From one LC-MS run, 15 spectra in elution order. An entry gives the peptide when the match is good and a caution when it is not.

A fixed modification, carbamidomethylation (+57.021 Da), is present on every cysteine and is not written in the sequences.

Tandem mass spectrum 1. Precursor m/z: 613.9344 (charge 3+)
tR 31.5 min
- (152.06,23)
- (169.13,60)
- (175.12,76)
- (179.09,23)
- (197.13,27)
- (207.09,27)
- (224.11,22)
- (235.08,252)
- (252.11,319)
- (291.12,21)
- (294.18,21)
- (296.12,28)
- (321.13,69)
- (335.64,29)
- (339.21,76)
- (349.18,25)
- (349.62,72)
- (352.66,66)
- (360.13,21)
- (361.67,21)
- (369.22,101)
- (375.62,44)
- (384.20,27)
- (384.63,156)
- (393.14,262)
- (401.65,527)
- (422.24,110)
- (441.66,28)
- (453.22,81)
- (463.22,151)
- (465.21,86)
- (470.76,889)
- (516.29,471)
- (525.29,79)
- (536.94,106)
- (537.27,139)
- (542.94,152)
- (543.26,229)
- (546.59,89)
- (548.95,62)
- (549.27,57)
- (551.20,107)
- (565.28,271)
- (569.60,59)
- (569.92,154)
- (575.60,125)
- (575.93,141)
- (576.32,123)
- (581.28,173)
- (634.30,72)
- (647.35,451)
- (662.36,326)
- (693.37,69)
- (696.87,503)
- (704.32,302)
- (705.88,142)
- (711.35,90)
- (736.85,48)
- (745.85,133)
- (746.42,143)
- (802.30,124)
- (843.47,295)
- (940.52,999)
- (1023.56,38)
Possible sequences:
  NHS[Phospho]GSRT[Phospho]PPVALNSSR (moderate)
  NHS[Phospho]GS[Phospho]RTPPVALNSSR (very low)
The fragments leave the site open.
Source protein: Serine/arginine repetitive matrix protein 2 (SRRM2, Q9UQ35) | Position in protein: 2098-2113 | Taxon: Homo sapiens
Fragment assignments for the leading candidate:
169.13 internal PV-CO
175.12 y1
197.13 internal PV
224.11 a2
235.08 b2-NH3
252.11 b2
294.18 internal PPV
321.13 b3-H3PO4
349.18 y3
360.13 b6 2+
401.65 b7-H3PO4 2+
422.24 y8 2+
463.22 y4
470.76 y9 2+
581.28 parent-H3PO4 3+
647.35 y6
662.36 y13-H3PO4 2+
711.35 y13 2+
745.85 y14-H3PO4 2+
746.42 y7
802.30 b7-H3PO4
843.47 y8
940.52 y9
1023.56 y10-H3PO4

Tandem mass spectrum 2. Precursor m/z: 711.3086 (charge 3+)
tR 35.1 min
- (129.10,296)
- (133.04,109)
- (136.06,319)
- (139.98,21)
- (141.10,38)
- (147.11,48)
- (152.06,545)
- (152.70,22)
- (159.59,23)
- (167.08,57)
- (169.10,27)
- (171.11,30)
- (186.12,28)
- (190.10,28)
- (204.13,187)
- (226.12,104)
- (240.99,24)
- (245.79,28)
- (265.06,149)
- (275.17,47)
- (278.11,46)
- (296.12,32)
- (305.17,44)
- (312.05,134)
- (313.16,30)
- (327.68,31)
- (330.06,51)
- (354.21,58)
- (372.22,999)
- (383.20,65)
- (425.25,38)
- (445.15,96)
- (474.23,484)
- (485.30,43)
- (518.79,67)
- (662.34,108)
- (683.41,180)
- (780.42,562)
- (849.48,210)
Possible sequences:
  KVSSSS[Phospho]PQSGCPS[Phospho]PTIPAGK (low)
  KVSSS[Phospho]SPQSGCPS[Phospho]PTIPAGK (very low)
  KVS[Phospho]SSSPQSGCPS[Phospho]PTIPAGK (very low)
  KVSS[Phospho]SSPQSGCPS[Phospho]PTIPAGK (very low)
The fragments leave the site open.
Fragment assignments for the leading candidate:
129.10 y1-H2O
133.04 Imm-C(cam)
141.10 internal PA-CO
147.11 y1
169.10 internal PA
186.12 y2-H2O
204.13 y2
226.12 internal PQ
265.06 internal S[Phospho]P
275.17 y3
354.21 y4-H2O
372.22 y4
425.25 y9-H3PO4 2+
474.23 y9 2+
485.30 y5
683.41 y7
849.48 y9-H3PO4

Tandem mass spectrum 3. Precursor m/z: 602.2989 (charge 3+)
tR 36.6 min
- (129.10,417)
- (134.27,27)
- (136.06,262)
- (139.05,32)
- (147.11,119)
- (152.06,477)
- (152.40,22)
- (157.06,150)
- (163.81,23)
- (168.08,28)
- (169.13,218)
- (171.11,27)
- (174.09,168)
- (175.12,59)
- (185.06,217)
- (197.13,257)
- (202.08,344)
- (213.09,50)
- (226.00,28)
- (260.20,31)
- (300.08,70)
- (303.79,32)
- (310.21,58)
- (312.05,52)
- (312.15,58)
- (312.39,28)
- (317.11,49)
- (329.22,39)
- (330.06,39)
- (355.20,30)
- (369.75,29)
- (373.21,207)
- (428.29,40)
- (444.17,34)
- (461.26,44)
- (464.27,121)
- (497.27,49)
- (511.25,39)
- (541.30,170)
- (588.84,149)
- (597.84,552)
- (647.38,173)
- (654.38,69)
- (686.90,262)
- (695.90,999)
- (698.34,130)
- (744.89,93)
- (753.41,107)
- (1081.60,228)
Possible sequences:
  NSDPVIGTHTEKVS[Phospho]LK (high)
  NSDPVIGTHT[Phospho]EKVSLK (very low)
The fragments leave the site open.
Modifications: phosphorylation on S14 | Bond coverage: 5 of 15 | Source protein: SAM domain-containing protein SAMSN-1 (SAMSN1, Q9NSI8) | Position in protein: 106-121 | Taxon: Homo sapiens
Fragment assignments for the leading candidate:
129.10 y1-H2O
147.11 y1
169.13 internal PV-CO
171.11 internal IG
174.09 a2
185.06 b2-NH3
197.13 internal PV
202.08 b2
213.09 internal DP
260.20 y2
300.08 b3-NH3
310.21 internal PVI
312.15 internal DPV
317.11 b3
329.22 y3-H3PO4
428.29 y4-H3PO4
511.25 y8 2+
541.30 y10-H3PO4 2+
597.84 y11-H3PO4 2+
647.38 y12-H3PO4 2+
695.90 y13-H3PO4 2+
744.89 y13 2+
753.41 y14-H3PO4 2+
1081.60 y10-H3PO4

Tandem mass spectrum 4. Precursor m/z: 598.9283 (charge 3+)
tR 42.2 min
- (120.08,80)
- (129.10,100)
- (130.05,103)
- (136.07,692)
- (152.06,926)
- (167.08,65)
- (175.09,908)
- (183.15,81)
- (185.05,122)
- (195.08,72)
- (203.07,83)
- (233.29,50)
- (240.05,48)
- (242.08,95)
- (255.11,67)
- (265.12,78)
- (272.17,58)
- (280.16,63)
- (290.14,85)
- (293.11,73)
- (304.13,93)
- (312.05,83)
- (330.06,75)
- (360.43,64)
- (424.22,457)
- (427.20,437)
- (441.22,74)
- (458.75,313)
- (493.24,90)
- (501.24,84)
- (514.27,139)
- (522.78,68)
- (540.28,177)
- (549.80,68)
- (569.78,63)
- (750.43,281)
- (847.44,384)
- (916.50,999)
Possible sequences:
  DSGTYEQPS[Phospho]PLIHDR (very high)
Modifications: phosphorylation on S9 | Bond coverage: 5 of 14 | Source protein: Platelet endothelial aggregation receptor 1 (PEAR1, Q5VY43) | Position in protein: 975-989 | Taxon: Homo sapiens
Fragment assignments:
185.05 b2-H2O
203.07 b2
242.08 b3-H2O
290.14 y2
427.20 y3
458.75 y8-H3PO4 2+
522.78 y9-H3PO4 2+
540.28 y4
750.43 y6
916.50 y8-H3PO4

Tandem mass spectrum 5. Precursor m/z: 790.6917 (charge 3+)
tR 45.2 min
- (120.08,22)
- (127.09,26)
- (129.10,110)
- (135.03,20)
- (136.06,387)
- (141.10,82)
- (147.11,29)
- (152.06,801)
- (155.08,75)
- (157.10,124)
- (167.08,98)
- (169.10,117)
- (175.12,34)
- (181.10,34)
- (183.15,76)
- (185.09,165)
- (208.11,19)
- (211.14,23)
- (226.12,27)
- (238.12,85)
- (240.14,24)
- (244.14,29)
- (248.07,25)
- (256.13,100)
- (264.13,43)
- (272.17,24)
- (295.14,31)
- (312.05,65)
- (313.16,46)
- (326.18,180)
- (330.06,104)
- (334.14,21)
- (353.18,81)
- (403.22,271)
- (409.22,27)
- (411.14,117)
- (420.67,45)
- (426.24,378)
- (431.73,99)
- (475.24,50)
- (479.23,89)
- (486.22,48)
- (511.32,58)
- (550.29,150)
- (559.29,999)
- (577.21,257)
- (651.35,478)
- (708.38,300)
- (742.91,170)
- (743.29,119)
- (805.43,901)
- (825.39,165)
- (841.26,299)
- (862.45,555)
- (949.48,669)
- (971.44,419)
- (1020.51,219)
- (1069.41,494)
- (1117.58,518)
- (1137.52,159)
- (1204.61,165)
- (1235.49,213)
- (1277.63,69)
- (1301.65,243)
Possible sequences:
  SRS[Phospho]PS[Phospho]PSPLPSPASGPGPGAPGPR (high)
Modifications: phosphorylation on S3 and phosphorylation on S5 | Bond coverage: 14 of 23 | Source protein: SH3 and multiple ankyrin repeat domains protein 3 (SHANK3, Q9BYB0) | Position in protein: 1709-1732 | Taxon: Homo sapiens
Fragment assignments:
127.09 internal GP-CO
141.10 internal PA-CO
155.08 internal GP
157.10 internal PS-CO
167.08 internal PS-H2O
169.10 internal PA
175.12 y1
183.15 internal PL-CO
185.09 internal PS
211.14 internal PL
226.12 internal PGA
238.12 internal SPA-H2O
244.14 b2
256.13 internal SPA
272.17 y2
313.16 b3-H3PO4
326.18 y7 2+
353.18 internal PSPA
403.22 y9 2+
409.22 y4-NH3
411.14 b3
426.24 y4
431.73 y10 2+
475.24 y11 2+
486.22 b9-H3PO4 2+
550.29 y13-H2O 2+
559.29 y13 2+
577.21 b5-H3PO4
651.35 y7
708.38 y8
805.43 y9
841.26 b7-H2O
862.45 y10
949.48 y11
971.44 b9-H3PO4
1020.51 y12
1069.41 b9
1117.58 y13
1204.61 y14
1235.49 b11-H2O
1301.65 y15

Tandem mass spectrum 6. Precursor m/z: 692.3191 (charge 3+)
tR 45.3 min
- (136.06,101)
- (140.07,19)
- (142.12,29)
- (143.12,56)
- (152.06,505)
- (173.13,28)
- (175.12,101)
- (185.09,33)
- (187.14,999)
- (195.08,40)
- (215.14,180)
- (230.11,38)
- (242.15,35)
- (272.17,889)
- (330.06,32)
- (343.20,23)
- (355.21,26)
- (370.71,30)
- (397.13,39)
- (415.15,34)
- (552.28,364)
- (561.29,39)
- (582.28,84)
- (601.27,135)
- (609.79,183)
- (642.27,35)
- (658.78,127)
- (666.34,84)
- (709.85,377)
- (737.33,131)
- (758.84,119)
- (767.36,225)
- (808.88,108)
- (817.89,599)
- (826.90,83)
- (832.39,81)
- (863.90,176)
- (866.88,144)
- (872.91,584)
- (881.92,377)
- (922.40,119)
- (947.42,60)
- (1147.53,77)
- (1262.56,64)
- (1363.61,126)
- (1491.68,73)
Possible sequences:
  TLQTDSIDSFETQRT[Phospho]PR (high)
Modifications: phosphorylation on T15 | Bond coverage: 8 of 16 | Source protein: Retinoblastoma-associated protein (RB1, P06400) | Position in protein: 342-358 | Taxon: Homo sapiens
Fragment assignments:
175.12 y1
187.14 a2
215.14 b2
230.11 internal QT
242.15 internal LQ
272.17 y2
343.20 b3
355.21 y3-H3PO4
370.71 y6-H3PO4 2+
552.28 y9-H3PO4 2+
601.27 y9 2+
609.79 y10-H3PO4 2+
658.78 y10 2+
666.34 y11-H3PO4 2+
709.85 y12-H3PO4 2+
737.33 y5
758.84 y12 2+
767.36 y13-H3PO4 2+
817.89 y14-H3PO4 2+
866.88 y14 2+
881.92 y15-H3PO4 2+
922.40 y15-NH3 2+

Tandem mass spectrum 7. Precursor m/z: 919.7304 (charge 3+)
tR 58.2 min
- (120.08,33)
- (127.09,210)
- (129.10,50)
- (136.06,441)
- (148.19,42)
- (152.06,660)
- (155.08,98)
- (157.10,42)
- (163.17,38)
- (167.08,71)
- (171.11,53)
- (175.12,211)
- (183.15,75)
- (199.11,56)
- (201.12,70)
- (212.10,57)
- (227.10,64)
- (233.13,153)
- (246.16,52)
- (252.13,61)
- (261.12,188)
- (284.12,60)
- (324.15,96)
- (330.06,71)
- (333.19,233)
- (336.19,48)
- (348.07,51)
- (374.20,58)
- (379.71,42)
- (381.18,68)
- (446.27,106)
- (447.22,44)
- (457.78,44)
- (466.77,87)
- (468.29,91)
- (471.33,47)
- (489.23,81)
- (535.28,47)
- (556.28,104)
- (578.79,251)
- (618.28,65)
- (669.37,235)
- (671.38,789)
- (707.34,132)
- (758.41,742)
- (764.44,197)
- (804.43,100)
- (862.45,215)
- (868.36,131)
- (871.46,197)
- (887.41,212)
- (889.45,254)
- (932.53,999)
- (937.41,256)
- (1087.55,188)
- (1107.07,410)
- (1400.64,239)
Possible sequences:
  GPPEGSETMPYIDES[Phospho]PTMSPQLSAR (very high)
Modifications: phosphorylation on S15 | Bond coverage: 11 of 24 | Source protein: Active breakpoint cluster region-related protein (ABR, Q12979) | Position in protein: 39-63 | Taxon: Homo sapiens
Fragment assignments:
127.09 a2
155.08 b2
171.11 internal PT-CO
175.12 y1
199.11 internal PT
201.12 internal LS
227.10 internal PE
233.13 internal PY-CO
246.16 y2
252.13 b3
261.12 internal PY
284.12 internal PEG
324.15 internal PPE
333.19 y3
336.19 y6 2+
374.20 internal PYI
379.71 y7 2+
381.18 b4
446.27 y4
489.23 internal PYID
535.28 y10-H2O 2+
578.79 y11-H3PO4 2+
618.28 internal PYIDE
671.38 y6
758.41 y7
868.36 b9-H2O
889.45 y8
1087.55 y10
1400.64 y13-H3PO4

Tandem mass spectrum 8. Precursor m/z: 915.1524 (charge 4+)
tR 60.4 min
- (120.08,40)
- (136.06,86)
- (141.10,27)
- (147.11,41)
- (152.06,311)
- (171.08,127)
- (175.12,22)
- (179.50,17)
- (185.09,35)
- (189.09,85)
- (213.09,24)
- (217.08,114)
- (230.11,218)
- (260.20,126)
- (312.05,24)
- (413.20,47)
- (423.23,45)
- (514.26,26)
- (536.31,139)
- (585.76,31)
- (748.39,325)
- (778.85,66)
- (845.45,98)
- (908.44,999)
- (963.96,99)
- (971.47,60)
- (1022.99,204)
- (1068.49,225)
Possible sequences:
  TDPSLDLHS[Phospho]LSS[Phospho]AETQPAQEELREDPDFEIK (very low)
  TDPSLDLHS[Phospho]LS[Phospho]SAETQPAQEELREDPDFEIK (very low)
  TDPSLDLHSLS[Phospho]S[Phospho]AETQPAQEELREDPDFEIK (very low)
  TDPS[Phospho]LDLHSLSS[Phospho]AETQPAQEELREDPDFEIK (very low)
The fragments leave the site open.
Fragment assignments for the leading candidate:
120.08 Imm-F
147.11 y1
185.09 internal PS
189.09 a2
213.09 internal DP
217.08 b2
230.11 internal TQ
260.20 y2
413.20 internal DPSL
514.26 internal LRED
536.31 y4
748.39 y6
908.44 y15 2+
963.96 y16-NH3 2+
1022.99 y17 2+

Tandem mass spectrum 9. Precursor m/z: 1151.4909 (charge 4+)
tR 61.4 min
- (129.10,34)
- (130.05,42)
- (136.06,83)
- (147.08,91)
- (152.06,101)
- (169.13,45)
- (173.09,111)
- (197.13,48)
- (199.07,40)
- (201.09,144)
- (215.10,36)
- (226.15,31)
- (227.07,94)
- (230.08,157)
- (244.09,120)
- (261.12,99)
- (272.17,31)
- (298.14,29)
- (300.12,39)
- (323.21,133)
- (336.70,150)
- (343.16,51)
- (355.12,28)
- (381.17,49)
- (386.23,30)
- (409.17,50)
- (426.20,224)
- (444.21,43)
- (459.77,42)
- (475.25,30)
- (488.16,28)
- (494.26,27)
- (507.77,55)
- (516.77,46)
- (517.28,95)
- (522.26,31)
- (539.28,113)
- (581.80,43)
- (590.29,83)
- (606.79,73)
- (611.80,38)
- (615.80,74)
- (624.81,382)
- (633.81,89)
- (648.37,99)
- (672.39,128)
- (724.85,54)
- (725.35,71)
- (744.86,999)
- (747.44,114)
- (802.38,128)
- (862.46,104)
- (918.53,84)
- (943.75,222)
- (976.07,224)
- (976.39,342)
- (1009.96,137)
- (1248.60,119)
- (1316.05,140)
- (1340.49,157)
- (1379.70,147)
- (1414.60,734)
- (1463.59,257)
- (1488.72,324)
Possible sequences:
  AEPPKPEVVDSTESIPVS[Phospho]DEDS[Phospho]DAMVDDPNDEDFVPFRPR (very low)
  AEPPKPEVVDS[Phospho]TESIPVSDEDS[Phospho]DAMVDDPNDEDFVPFRPR (very low)
  AEPPKPEVVDS[Phospho]TESIPVS[Phospho]DEDSDAMVDDPNDEDFVPFRPR (very low)
  AEPPKPEVVDSTES[Phospho]IPVSDEDS[Phospho]DAMVDDPNDEDFVPFRPR (very low)
The fragments leave the site open.
Fragment assignments for the leading candidate:
173.09 a2
201.09 b2
272.17 y2
298.14 b3
323.21 internal PPK
336.70 y5 2+
386.23 y6 2+
459.77 y7 2+
517.28 y8 2+
581.80 y9 2+
648.37 internal PPKPEV
672.39 y5
724.85 b14-H2O 2+
725.35 b14-H2O 2+ M+1
744.86 y12 2+
802.38 y13 2+
918.53 y7
1463.59 y25-H3PO4 2+
1488.72 y12

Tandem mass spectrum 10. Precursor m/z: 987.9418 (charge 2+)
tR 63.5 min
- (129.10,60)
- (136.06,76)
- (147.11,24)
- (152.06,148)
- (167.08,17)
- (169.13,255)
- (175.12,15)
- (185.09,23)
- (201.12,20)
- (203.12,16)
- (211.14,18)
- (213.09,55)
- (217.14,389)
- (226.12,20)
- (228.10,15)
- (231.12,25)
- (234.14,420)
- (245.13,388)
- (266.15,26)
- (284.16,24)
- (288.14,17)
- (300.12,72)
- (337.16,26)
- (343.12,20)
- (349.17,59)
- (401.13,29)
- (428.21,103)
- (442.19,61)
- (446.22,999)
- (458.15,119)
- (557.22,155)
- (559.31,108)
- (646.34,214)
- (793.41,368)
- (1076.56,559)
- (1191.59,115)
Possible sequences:
  IMVGS[Phospho]TDDPSVFSLPDSK (low)
  IMVGST[Phospho]DDPSVFSLPDSK (low)
The fragments leave the site open.
Source protein: 5'-AMP-activated protein kinase subunit beta-2 (PRKAB2, O43741) | Position in protein: 35-52 | Taxon: Homo sapiens
Fragment assignments for the leading candidate:
129.10 y1-H2O
147.11 y1
167.08 internal PS-H2O
185.09 internal PS
201.12 internal SL
203.12 internal MV-CO
211.14 internal LP
213.09 internal DP
217.14 a2
231.12 internal MV
234.14 y2
245.13 b2
266.15 internal PSV-H2O
284.16 internal PSV
288.14 internal MVG
300.12 internal DPS
349.17 y3
428.21 y4-H2O
446.22 y4
559.31 y5
646.34 y6
793.41 y7
1076.56 y10
1191.59 y11

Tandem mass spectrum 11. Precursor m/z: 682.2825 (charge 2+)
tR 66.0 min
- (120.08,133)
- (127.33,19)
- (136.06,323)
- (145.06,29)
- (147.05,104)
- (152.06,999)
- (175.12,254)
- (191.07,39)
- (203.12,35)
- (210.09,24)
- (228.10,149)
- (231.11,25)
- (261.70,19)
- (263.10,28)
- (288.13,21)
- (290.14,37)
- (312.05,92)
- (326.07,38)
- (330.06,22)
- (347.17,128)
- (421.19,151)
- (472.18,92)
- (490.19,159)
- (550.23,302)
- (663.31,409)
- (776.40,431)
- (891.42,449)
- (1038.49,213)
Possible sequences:
  SGT[Phospho]FDLLEMDR (moderate)
  S[Phospho]GTFDLLEMDR (very low)
The fragments leave the site open.
Source protein: 4'-phosphopantetheine phosphatase (PANK4, Q9NVE7) | Position in protein: 404-414 | Taxon: Homo sapiens
Fragment assignments for the leading candidate:
120.08 Imm-F
145.06 b2
175.12 y1
228.10 b3-H3PO4
263.10 internal FD
290.14 y2
326.07 b3
421.19 y3
490.19 b5-H3PO4
550.23 y4
663.31 y5
776.40 y6
891.42 y7
1038.49 y8

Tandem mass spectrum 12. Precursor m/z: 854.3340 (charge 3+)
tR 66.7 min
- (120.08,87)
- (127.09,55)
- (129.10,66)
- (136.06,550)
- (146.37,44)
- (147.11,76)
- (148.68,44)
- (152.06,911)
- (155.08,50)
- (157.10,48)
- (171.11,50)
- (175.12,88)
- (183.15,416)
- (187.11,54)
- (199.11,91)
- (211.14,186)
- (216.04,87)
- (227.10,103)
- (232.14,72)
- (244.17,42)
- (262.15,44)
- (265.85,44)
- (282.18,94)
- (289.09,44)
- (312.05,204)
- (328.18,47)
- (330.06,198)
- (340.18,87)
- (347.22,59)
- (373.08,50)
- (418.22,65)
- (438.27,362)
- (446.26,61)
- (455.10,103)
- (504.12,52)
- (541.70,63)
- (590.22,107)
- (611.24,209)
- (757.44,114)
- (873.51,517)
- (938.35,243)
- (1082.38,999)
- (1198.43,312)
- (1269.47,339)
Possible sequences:
  HGSEEAY[Phospho]IDPIAMEY[Phospho]YNWGR (low)
  HGSEEAY[Phospho]IDPIAMEYY[Phospho]NWGR (very low)
The fragments leave the site open.
Source protein: Linker for activation of T-cells family member 2 (LAT2, Q9GZY6) | Position in protein: 104-123 | Taxon: Homo sapiens
Fragment assignments for the leading candidate:
175.12 y1
216.04 Imm-Y(ph)
232.14 y2
282.18 internal PIA
418.22 y3
504.12 internal MEY[Phospho]
541.70 b9 2+
590.22 b10 2+
611.24 b6
938.35 y6
1082.38 b9
1198.43 y8
1269.47 y9

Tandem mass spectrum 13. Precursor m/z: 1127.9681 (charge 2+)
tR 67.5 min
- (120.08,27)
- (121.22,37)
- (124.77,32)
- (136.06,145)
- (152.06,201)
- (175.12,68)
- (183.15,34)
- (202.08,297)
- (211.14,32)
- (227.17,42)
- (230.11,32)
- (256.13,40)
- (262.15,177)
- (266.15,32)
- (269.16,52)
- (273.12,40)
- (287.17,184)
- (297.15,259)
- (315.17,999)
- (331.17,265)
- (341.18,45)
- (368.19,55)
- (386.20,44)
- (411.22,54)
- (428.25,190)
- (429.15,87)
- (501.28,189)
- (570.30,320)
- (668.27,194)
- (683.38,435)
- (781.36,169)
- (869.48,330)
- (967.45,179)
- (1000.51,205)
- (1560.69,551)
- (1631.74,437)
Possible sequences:
  NSLLAGGDDDTMSVIS[Phospho]GIS[Phospho]SR (high)
  NSLLAGGDDDTMSVIS[Phospho]GISS[Phospho]R (very low)
The fragments leave the site open.
Modifications: phosphorylation on S16 and phosphorylation on S19 | Bond coverage: 6 of 20 | Source protein: Cohesin subunit SA-2 (STAG2, Q8N3U4) | Position in protein: 1046-1066 | Taxon: Homo sapiens
Fragment assignments for the leading candidate:
175.12 y1
202.08 b2
227.17 internal LL
262.15 y2
287.17 a3
297.15 b3-H2O
315.17 b3
331.17 y3-H3PO4
411.22 b4-NH3
428.25 b4
429.15 y3
501.28 y5-H3PO4
668.27 y6-H3PO4
781.36 y7-H3PO4
967.45 y9-H3PO4

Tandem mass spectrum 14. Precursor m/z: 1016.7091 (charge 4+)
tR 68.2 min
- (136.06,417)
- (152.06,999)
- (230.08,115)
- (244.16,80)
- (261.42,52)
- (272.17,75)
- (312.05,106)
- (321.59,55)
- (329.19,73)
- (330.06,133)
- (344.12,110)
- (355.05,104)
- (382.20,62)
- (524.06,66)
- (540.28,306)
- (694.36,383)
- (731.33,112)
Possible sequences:
  NDINEAVALLTNERPGLDYGGYEPMDSGGGPS[Phospho]PGPGGGPR (low)
  NDINEAVALLTNERPGLDYGGYEPMDS[Phospho]GGGPSPGPGGGPR (very low)
The fragments leave the site open.
Fragment assignments for the leading candidate:
230.08 b2
272.17 y2
329.19 y3
344.12 internal PMD
382.20 y9-H3PO4 2+
540.28 y6
694.36 y8
731.33 y17-H3PO4 2+

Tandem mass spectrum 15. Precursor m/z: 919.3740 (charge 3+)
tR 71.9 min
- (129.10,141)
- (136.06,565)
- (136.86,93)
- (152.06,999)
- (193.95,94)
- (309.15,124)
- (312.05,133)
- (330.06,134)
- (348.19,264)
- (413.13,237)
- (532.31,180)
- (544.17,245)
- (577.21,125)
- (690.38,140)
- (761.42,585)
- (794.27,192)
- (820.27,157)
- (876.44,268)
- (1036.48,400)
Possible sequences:
  LCTDS[Phospho]LPETDDS[Phospho]LLCDAGTAISGGK (very low)
  LCTDSLPET[Phospho]DDS[Phospho]LLCDAGTAISGGK (very low)
  LCT[Phospho]DSLPETDDS[Phospho]LLCDAGTAISGGK (very low)
  LCTDS[Phospho]LPET[Phospho]DDSLLCDAGTAISGGK (very low)
The fragments leave the site open.
Fragment assignments for the leading candidate:
129.10 y1-H2O
348.19 y4
532.31 y6
690.38 y8
761.42 y9
876.44 y10
1036.48 y11

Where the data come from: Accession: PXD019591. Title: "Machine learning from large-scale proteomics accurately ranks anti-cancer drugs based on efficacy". The sample derives from Homo sapiens. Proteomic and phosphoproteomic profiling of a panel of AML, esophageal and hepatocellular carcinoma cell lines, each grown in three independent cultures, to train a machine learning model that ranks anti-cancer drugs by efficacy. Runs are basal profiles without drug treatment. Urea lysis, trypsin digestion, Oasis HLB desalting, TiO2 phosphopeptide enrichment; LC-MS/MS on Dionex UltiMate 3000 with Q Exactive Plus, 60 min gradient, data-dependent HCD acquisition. Conditions of this sample: material: cancer cell line. Proteolysis: trypsin. Spectra were acquired on Q Exactive Plus.